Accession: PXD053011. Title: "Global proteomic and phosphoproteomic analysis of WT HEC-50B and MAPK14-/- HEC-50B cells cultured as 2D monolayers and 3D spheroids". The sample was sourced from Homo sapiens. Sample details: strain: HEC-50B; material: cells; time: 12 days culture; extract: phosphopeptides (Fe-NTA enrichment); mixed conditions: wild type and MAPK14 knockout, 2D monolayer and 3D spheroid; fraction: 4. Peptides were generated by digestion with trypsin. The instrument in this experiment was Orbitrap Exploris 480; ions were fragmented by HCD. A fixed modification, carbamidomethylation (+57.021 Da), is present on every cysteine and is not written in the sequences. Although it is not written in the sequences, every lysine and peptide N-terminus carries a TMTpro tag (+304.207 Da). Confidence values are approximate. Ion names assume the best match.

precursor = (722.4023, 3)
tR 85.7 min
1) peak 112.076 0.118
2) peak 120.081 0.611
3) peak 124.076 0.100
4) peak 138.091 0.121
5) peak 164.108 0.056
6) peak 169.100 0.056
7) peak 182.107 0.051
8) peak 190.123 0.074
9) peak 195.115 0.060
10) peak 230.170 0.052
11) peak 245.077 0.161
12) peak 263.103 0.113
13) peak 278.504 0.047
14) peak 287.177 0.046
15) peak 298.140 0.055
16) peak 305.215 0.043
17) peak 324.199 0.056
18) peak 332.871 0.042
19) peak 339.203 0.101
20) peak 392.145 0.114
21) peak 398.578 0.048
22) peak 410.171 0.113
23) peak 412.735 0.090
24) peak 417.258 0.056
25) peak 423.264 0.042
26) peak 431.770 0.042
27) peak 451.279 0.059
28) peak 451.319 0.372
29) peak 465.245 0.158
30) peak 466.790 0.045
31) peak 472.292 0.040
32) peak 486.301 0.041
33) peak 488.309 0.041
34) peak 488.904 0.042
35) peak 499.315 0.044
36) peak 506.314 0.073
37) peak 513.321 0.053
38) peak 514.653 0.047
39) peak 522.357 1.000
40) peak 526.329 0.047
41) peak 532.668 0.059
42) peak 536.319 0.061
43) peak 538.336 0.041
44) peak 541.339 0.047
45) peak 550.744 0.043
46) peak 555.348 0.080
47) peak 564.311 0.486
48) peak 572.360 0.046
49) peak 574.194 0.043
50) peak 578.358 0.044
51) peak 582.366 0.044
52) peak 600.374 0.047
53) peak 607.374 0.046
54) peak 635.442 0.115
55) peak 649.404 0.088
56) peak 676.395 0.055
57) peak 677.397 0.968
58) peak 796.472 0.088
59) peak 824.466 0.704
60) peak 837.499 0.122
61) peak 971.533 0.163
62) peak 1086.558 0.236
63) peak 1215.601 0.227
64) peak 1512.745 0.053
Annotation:
451.319 y1 +K
522.357 y2 +A
635.442 y3 +I
837.499 y5 +DS
465.245 b1 +C
564.311 b2 +V
677.397 b3 +L
824.466 b4 +F
971.533 b5 +F
1086.558 b6 +D
1215.601 b7 +E
466.790 y6-H2O++
1512.745 b10-H2O
536.319 a2
649.404 a3
796.472 a4
245.077 int. DE
263.103 int. FD
392.145 int. FDE
410.171 int. FFD
120.081 imm. F
305.215 whole tag
First choice: CVLFFDELDSIAK
Assignment confidence: confident, 99%
Other possibilities: n/a
Formula: C87[13C]14H159N17[15N]4O28S
Precursor mass error: +5.3 ppm
Matched intensity: 72%
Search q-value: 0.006
Protein match: Transitional endoplasmic reticulum ATPase (VCP, P55072)
Location: 572-584
Neutral mass: 2164.185 Da
Specificity: one end was not made by the enzyme